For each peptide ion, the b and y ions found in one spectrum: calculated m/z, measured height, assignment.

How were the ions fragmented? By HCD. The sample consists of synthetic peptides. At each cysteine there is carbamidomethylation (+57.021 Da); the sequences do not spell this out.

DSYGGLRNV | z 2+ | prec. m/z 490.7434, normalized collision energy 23
615.357[100] = y6; 389.714[50] = y7++; 778.421[29] = y7; 558.336[29] = y5; 203.066[15] = b2;
388.230[9] = y3; 501.314[6] = y4; 423.151[6] = b4; 749.358[5] = b7; 366.130[4] = b3;
863.401[3] = b8; 232.129[3] = y2; 433.230[3] = y8++; 480.173[2] = b5; 118.086[2] = y1;
432.204[2] = b8++; 593.257[1] = b6; 308.182[1] = y6++; 279.672[1] = y5++; 375.182[1] = b7++

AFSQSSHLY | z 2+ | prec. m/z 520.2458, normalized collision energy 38
219.113[100] = b2; 821.379[91] = y7; 432.224[84] = y3; 606.288[64] = y5; 519.256[29] = y4;
182.081[28] = y1; 295.165[22] = y2; 306.145[11] = b3; 734.347[11] = y6; 745.326[3] = b7;
968.447[3] = y8; 367.677[2] = y6++; 411.193[1] = y7++; 303.648[1] = y5++

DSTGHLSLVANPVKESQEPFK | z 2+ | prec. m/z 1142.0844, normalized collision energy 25
391.234[100] = y3; 1084.571[95] = y20++; 1188.626[78] = y10; 910.463[77] = b9; 1373.706[67] = y12;
1095.543[65] = b11; 611.278[65] = b6; 1892.935[49] = b18; 1672.891[46] = y15; 1472.774[45] = y13;
811.394[45] = b8; 981.500[41] = b10; 498.194[39] = b5; 1302.669[37] = y11; 946.971[34] = b18++;
698.310[28] = b7; 864.410[27] = y7; 1069.032[24] = b20++; 735.367[24] = y6; 1585.858[18] = y14;
962.020[16] = y17++; 992.505[16] = y8; 520.277[16] = y4; 1041.055[15] = y19++; 1291.664[13] = b13;
990.531[13] = y18++; 1419.759[13] = b14; 1785.974[11] = y16; 1763.892[10] = b17; 1548.802[10] = b15;
995.497[9] = b19++; 893.491[7] = y16++; 1635.834[7] = b16; 882.450[6] = b17++; 648.335[5] = y5;
1192.596[4] = b12; 294.181[4] = y2

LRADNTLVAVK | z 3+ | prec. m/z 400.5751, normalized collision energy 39
147.113[100] = y1; 456.257[85] = b4; 570.299[71] = b5; 246.181[61] = y2; 317.218[55] = y3;
416.287[53] = y4; 671.347[28] = b6; 270.192[18] = b2; 529.371[9] = y5; 341.230[6] = b3;
228.632[2] = b4++; 784.431[2] = b7

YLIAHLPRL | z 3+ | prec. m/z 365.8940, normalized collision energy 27
318.203[100] = y5++; 353.722[97] = y6++; 385.256[80] = y3; 410.264[73] = y7++; 466.806[64] = y8++;
498.340[63] = y4; 706.436[56] = y6; 635.399[37] = y5; 277.155[11] = b2; 598.335[6] = b5;
299.671[3] = b5++; 819.520[3] = y7; 390.239[2] = b3; 461.276[1] = b4; 288.203[1] = y2;
132.102[1] = y1; 249.674[1] = y4++; 193.132[1] = y3++

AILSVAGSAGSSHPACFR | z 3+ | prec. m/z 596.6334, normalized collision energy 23
652.794[100] = y13++; 617.275[66] = y12++; 745.844[63] = y15++; 802.386[50] = y16++; 185.128[35] = b2;
702.328[32] = y14++; 298.213[16] = b3; 588.764[10] = y11++; 385.245[8] = b4; 650.308[8] = y5;
509.730[6] = y9++; 545.248[4] = y10++; 555.350[4] = b6; 175.119[2] = y1; 481.219[1] = y8++;
1018.452[1] = y9

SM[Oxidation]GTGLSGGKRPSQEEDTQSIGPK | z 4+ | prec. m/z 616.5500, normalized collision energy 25
616.806[100] = b13++; 743.708[37] = y22+++; 235.075[6] = b2; 691.019[2] = y20+++; 724.701[2] = y21+++;
244.166[2] = y2; 301.187[1] = y3; 501.303[1] = y5; 845.436[1] = y8; 605.306[1] = y17+++;
792.720[1] = y23+++; 540.255[1] = b16+++; 629.362[1] = y6; 730.409[1] = y7; 578.597[1] = b17+++;
634.317[1] = y18+++; 950.972[1] = y18++; 907.456[1] = y17++; 365.708[1] = y7++; 497.240[1] = b15+++;
974.479[1] = y9; 745.357[1] = b15++; 809.878[1] = b16++; 393.144[1] = b4; 292.096[1] = b3;
892.419[1] = b10; 654.966[1] = b19+++; 552.264[1] = y10++; 423.222[1] = y8++; 563.249[1] = b6;
450.165[1] = b5; 315.184[1] = y6++; 147.113[1] = y1; 414.271[1] = y4; 487.743[1] = y9++

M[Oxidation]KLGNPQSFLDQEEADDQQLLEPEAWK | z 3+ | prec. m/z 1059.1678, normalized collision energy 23
630.325[100] = y5; 759.367[42] = y6; 872.451[34] = y7; 985.535[23] = y8; 1471.706[18] = y12;
560.286[15] = b5; 333.192[13] = y2; 404.229[10] = y3; 1113.594[10] = y9; 1095.984[9] = b19++;
1152.526[9] = b20++; 1152.537[9] = y19++; 1273.589[8] = b22++; 785.397[8] = b7; 817.380[7] = b14++;
1132.582[7] = b10; 147.113[6] = y1; 852.898[6] = b15++; 910.412[6] = b16++; 1019.498[6] = b9;
1031.955[5] = b18++; 276.138[5] = b2; 752.859[5] = b13++; 1209.068[5] = b21++; 1247.609[5] = b11;
1542.743[5] = y13; 967.925[5] = b17++; 1356.679[5] = y11; 1241.652[4] = y10; 688.337[4] = b12++;
389.222[4] = b3; 1375.667[3] = b12; 624.308[3] = b11++; 446.243[2] = b4; 1308.609[2] = y22++;
1079.003[2] = y18++; 1671.786[2] = y14; 566.795[2] = b10++; 836.397[1] = y14++; 557.301[1] = y9++

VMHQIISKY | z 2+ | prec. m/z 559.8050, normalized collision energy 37
496.234[100] = b4; 609.318[75] = b5; 368.175[68] = b3; 182.081[44] = y1; 444.751[29] = y7++;
310.176[26] = y2; 397.208[21] = y3; 722.402[18] = b6; 751.435[14] = y6; 888.494[13] = y7

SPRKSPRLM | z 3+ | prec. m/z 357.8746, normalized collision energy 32
516.296[100] = y4; 492.792[96] = y8++; 469.288[28] = b4; 603.328[23] = y5; 444.266[20] = y7++;
419.243[18] = y3; 731.423[15] = y6; 405.241[14] = b7++; 235.148[14] = b4++; 278.664[12] = b5++;
150.058[11] = y1; 258.652[11] = y4++; 341.193[10] = b3; 263.142[4] = y2

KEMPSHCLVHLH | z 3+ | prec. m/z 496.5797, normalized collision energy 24
156.077[100] = y1; 680.318[54] = y11++; 615.797[51] = y10++; 666.831[50] = b11++; 550.277[49] = y9++;
610.289[49] = b10++; 435.683[23] = b7++; 778.403[22] = y6; 355.668[18] = b6++; 269.161[18] = y2;
505.288[18] = y4; 389.705[17] = y6++; 618.372[16] = y5; 492.225[16] = b8++; 406.220[13] = y3;
458.235[11] = y7++; 573.270[9] = b5; 541.760[9] = b9++; 389.185[8] = b3; 710.329[7] = b6;
501.751[6] = y8++; 1082.512[4] = b9; 258.145[3] = b2; 486.238[3] = b4; 1099.547[2] = y9;
203.614[1] = y3++